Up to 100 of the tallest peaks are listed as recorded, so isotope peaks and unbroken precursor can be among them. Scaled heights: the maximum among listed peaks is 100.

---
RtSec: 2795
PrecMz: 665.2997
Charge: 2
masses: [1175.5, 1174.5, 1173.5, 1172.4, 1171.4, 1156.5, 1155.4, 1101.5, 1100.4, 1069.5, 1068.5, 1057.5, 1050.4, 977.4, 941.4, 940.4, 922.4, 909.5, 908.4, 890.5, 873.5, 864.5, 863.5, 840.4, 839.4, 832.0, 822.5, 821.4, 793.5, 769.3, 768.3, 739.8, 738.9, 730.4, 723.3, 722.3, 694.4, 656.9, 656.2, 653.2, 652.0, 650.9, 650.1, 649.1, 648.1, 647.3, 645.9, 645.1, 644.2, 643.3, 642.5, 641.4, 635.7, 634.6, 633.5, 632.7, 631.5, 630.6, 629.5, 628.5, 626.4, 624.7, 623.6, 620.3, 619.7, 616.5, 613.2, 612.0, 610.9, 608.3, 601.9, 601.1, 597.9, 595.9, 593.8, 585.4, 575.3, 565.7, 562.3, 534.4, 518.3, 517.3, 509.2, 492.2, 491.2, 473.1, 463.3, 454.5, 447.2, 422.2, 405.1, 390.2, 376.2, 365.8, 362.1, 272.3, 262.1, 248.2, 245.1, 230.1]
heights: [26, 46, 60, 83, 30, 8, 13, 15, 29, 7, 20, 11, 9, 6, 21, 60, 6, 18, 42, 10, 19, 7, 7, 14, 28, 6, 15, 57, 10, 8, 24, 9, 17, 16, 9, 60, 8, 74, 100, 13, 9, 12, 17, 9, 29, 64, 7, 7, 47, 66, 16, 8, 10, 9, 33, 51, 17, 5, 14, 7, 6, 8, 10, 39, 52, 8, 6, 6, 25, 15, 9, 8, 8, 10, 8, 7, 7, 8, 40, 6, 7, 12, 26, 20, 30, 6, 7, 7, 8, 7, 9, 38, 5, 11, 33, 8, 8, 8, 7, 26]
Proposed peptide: [+229.1629]-C[+57.0215]TAC[+57.0215]VSC[+57.0215]SR
Confidence: confident
Modifications: a TMT 6/10/11-plex tag on the N-terminus, carbamidomethylation on C1, carbamidomethylation on C4 and carbamidomethylation on C7
Chemical formula: C47[13C]4H89N16[15N]O18S3
Error: +0.8 ppm
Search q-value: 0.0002
Protein match: Tumor necrosis factor receptor superfamily member 8 (TNFRSF8, P28908)
Position in protein: 256-264
Taxon: Homo sapiens
Observed mass: 1328.585 Da
Stretches of unproven order: none
Identified fragments: p-H2O^2 at 656.2, y8 at 940.4, b4 at 722.3, b5 at 821.4, b6 at 908.4, b3 at 562.3, b1 at 390.2, a1 at 362.1, b2 at 491.2, y7 at 839.4, y4 at 509.2, y6 at 768.3, y8 isotope at 941.4, b7 at 1068.5, b6 isotope at 909.5, y5 at 608.3, b5 isotope at 822.5, y7 isotope at 840.4, b8 at 1155.4, b6-H2O at 890.5, y3-NH3 at 405.1, b4 isotope at 723.3, b7-H2O at 1050.4, y2 at 262.1, b8 isotope at 1156.5, y6 isotope at 769.3, a4 at 694.4, y3 at 422.2, a2 at 463.3, b7 isotope at 1069.5, y2-NH3 at 245.1, b2-H2O at 473.1, a3 at 534.4, y8-H2O at 922.4

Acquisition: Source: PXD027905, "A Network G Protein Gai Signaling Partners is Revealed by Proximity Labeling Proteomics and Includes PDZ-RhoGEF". Species: Homo sapiens. Enzyme: trypsin. Spectra were recorded on Orbitrap Fusion using CID fragmentation. Fragment tolerance: 0.5 m/z.